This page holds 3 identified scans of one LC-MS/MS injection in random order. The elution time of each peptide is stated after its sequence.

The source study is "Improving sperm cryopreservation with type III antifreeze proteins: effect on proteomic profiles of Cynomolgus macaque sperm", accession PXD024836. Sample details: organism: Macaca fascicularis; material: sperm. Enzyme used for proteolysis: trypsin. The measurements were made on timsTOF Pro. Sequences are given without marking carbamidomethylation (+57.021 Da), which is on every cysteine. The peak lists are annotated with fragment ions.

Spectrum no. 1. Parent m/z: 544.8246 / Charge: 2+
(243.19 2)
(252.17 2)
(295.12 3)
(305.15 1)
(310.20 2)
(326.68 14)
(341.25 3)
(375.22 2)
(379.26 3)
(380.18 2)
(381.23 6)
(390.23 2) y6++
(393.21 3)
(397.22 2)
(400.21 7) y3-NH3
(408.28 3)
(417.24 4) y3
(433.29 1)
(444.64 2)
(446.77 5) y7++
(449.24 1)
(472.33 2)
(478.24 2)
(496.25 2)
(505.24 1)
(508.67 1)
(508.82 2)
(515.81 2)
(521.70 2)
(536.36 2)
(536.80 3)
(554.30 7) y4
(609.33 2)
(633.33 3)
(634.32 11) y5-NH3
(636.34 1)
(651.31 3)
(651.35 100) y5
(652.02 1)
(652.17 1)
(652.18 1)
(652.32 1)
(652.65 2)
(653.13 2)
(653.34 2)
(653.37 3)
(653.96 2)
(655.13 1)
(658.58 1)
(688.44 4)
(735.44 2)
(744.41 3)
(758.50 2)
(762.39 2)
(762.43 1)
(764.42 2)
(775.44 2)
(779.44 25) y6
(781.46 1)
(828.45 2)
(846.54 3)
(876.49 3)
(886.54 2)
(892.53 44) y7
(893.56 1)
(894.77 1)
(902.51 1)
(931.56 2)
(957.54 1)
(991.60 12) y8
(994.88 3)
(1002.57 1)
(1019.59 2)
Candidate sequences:
  PVLKPHLER - 99%
Eluted at 54.2 min

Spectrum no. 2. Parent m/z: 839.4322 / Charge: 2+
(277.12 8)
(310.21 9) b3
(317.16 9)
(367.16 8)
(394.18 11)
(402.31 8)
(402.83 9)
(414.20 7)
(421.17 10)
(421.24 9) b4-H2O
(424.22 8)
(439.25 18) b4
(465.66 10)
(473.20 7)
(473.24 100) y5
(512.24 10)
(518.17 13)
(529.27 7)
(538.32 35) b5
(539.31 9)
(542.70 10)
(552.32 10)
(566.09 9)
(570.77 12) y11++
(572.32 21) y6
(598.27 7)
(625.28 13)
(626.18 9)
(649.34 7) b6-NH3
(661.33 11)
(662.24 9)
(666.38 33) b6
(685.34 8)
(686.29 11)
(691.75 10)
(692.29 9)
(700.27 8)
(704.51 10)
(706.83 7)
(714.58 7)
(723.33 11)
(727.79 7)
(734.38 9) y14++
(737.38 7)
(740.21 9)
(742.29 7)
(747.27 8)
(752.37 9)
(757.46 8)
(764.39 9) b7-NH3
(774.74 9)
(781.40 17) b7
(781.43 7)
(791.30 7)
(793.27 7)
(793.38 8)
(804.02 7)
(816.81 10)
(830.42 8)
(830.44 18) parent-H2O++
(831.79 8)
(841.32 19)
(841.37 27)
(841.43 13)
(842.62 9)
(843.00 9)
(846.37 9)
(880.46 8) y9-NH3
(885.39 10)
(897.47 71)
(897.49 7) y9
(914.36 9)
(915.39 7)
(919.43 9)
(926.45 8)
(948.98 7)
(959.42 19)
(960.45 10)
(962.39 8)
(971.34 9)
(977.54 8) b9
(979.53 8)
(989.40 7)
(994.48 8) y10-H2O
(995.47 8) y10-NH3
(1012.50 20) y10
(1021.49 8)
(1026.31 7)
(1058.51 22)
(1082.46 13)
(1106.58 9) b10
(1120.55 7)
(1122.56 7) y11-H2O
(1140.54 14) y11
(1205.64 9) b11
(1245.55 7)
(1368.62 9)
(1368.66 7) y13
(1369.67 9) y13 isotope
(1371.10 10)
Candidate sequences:
  PLVEVQDPVEVPSGGR - 99%
Eluted at 53.4 min

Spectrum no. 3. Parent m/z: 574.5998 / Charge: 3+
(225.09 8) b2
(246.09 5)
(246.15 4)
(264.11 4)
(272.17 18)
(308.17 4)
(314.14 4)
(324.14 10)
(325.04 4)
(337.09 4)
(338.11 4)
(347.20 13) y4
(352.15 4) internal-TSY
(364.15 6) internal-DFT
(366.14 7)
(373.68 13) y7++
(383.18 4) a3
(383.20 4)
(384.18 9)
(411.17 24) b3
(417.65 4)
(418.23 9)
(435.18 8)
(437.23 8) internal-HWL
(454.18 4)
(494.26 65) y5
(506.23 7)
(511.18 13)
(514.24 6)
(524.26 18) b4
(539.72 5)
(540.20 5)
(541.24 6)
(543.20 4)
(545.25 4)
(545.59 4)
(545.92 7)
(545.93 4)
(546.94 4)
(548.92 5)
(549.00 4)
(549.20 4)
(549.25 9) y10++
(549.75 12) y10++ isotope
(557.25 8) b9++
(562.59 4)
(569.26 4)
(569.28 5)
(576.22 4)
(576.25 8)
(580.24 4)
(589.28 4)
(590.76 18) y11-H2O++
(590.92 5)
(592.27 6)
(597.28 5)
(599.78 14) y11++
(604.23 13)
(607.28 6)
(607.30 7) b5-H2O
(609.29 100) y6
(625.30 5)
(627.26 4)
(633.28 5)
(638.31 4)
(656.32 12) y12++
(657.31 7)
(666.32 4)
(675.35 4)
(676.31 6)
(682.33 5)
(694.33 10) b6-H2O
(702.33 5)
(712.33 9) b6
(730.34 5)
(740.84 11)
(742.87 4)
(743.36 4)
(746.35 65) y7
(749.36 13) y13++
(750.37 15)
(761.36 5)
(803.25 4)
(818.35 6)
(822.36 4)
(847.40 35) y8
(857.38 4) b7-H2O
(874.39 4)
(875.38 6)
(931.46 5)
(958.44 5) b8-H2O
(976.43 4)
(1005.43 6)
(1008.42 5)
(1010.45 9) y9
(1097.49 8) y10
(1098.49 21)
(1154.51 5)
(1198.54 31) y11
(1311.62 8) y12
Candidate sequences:
  SHWLTSYTHDFTGLG - 99%
Eluted at 27.9 min